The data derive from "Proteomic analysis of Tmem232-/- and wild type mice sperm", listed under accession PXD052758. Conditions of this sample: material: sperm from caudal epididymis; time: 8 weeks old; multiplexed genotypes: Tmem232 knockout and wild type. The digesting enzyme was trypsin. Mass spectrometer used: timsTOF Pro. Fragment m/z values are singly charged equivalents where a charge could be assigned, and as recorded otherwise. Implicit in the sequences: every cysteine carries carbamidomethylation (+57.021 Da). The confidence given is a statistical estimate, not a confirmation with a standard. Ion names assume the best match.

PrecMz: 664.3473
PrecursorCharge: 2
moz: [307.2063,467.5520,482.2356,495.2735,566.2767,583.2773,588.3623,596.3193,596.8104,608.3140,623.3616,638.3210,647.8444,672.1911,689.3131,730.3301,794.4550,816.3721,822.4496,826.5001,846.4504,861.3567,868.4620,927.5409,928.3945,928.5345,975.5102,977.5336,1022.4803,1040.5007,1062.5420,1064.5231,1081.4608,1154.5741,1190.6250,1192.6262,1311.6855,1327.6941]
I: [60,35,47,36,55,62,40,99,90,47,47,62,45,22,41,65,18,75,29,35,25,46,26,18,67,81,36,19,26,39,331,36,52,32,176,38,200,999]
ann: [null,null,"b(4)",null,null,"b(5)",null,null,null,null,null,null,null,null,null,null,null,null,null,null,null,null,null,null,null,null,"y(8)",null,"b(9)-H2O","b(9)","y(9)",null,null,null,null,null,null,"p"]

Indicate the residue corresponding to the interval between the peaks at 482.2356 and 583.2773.
That is a gap of 101.0417, so it matches threonine (T) (residue mass 101.0477).

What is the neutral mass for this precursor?
The neutral mass is 1326.680 Da, from (m/z − 1.00728) × 2.

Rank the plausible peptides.
HKSETDTQLIR (very high)

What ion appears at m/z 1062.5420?
For m/z 1062.5420, the assignment is y(9): the last 9 residues (SETDTQLIR), charge 1+.

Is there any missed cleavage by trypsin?
The peptide has 1, after K2.

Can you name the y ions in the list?
y8 and y9.